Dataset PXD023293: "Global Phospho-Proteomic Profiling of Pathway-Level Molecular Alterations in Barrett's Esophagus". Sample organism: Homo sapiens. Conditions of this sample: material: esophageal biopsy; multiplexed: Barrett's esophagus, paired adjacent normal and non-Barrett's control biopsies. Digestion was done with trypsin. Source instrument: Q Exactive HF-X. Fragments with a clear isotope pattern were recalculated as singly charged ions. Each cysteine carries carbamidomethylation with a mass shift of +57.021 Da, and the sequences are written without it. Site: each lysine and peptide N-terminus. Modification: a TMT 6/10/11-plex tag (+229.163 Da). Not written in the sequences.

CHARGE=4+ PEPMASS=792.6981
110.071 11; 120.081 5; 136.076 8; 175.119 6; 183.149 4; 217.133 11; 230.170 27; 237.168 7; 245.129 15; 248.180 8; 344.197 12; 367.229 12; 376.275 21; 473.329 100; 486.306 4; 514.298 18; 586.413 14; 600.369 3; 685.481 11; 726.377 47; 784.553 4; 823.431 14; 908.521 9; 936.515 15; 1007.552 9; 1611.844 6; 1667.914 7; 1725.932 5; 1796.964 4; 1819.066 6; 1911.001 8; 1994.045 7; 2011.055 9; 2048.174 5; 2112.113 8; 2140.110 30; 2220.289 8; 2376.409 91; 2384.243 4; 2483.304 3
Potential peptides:
* HFPDPLASSEKENTQPFVVLPK, 99%
Elemental formula: C138[13C]12H234N31[15N]3O40; Precursor mass error: -0.1 ppm; Cleavages seen: 15 of 21; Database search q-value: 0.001; Neutral mass: 3166.763 Da; Residues whose order the peaks leave open: P3-D4, S8-K11, T14-Q15, P16-F17
Matched peaks: y(1) = 376.28; y(2) = 473.33; y(2)²⁺ = 237.17; y(3) = 586.41; y(4) = 685.48; y(5) = 784.55; b(1) = 367.23; b(2) = 514.30; b(4) = 726.38; b(5) = 823.43; b(6) = 936.52; b(7) = 1007.55; b(11) = 1667.91; b(12) = 1796.96; b(13) = 1911.00; b(15) = 2140.11; b(17) = 2384.24; b(18) = 2483.30; b(14)-H2O = 1994.05; a(2) = 486.31; a(6) = 908.52; a(15) = 2112.11; FP-CO internal = 217.13; FP internal = 245.13; PFV internal = 344.20; imm(H) = 110.07; imm(F) = 120.08; whole tag = 230.17